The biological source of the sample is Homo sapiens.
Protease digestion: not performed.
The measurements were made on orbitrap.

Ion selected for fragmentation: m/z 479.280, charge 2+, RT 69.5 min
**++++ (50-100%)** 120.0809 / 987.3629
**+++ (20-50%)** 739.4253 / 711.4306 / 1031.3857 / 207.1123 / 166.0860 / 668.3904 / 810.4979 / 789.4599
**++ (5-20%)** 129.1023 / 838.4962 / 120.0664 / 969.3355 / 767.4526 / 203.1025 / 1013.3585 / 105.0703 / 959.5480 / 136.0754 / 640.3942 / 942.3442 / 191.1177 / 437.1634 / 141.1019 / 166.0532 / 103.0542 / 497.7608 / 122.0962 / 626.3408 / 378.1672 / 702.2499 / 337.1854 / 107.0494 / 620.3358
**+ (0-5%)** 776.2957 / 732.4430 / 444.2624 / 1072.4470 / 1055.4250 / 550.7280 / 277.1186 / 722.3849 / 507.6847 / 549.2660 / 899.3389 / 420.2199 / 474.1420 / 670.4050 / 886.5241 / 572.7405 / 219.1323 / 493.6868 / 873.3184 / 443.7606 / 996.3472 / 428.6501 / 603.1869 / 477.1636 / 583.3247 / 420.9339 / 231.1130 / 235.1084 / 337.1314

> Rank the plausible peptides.
APGPRFLVT
Match confidence: 99%

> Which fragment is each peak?
  120.0664 y1+
  120.0809 immonium F
  141.1019 a2+
  219.1323 y2+
  443.7606 y8++
  626.3408 b6+
  668.3904 internal PGPRFL
  711.4306 a7+
  722.3849 b7-NH3+
  732.4430 y6+
  739.4253 b7+
  789.4599 y7+
  810.4979 a8+
  838.4962 b8+
  886.5241 y8+

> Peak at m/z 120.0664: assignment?
Ion: y1+. m/z: 120.0664. Corresponds to the last residue (T), charge 1+.

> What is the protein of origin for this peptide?
CD109 antigen (CD109, Q6YHK3), residues 23 to 31.

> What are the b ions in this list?
b6, b7 and b8.